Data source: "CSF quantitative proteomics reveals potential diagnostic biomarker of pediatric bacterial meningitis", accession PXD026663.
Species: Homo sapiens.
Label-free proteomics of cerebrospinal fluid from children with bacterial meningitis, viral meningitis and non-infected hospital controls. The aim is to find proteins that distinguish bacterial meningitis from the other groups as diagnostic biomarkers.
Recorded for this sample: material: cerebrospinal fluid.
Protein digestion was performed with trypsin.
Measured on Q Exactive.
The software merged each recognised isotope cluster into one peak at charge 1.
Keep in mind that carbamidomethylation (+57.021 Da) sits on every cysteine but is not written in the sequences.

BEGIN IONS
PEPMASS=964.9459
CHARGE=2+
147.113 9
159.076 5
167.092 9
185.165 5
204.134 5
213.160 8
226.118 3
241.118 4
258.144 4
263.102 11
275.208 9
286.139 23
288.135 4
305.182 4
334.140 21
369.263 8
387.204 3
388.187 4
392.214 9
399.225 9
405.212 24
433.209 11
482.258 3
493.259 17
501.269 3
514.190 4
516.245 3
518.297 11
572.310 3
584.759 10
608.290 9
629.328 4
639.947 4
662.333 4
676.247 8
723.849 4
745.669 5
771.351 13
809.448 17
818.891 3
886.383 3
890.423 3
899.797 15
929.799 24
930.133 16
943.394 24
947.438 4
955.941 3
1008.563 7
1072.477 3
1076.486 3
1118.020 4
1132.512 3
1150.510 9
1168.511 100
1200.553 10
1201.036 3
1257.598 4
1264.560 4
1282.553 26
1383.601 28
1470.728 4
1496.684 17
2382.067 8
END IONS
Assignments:
y1+ +K 147.113
y2+ +G 204.134
y3+ +T 305.182
y4+ +S 392.214
y5+ +T 493.259
y6+ +D 608.290
y7+ +Y 771.351
y8+ +D 886.383
y9+ +G 943.394
y11+ +PQ 1168.511
y11++ 584.759
y12+ +N 1282.553
y13+ +T 1383.601
y14+ +L 1496.684
b2+ +FN[+0.9840] 263.102
b3+ +A 334.140
b4+ +V 433.209
y11-H2O+ 1150.510
b6-H2O+ 629.328
a4+ 405.212
precursor-H2O++ 955.941
internal TG 159.076
internal VL-CO 185.165
internal VL 213.160
internal PQ 226.118
internal N[+0.9840]AV 286.139
internal N[+0.9840]AVL 399.225
Proposed sequence: FN[+0.9840]AVLTNPQGDYDTSTGK
Reliability: very high
Alternative assignments: -
Mods: deamidation on N2; Chemical formula: C83H125N21O32; Calculated monoisotopic mass: 1927.8800 Da; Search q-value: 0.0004; Source protein: Complement C1q subcomponent subunit C (C1QC, P02747); Precursor neutral mass: 1927.877 Da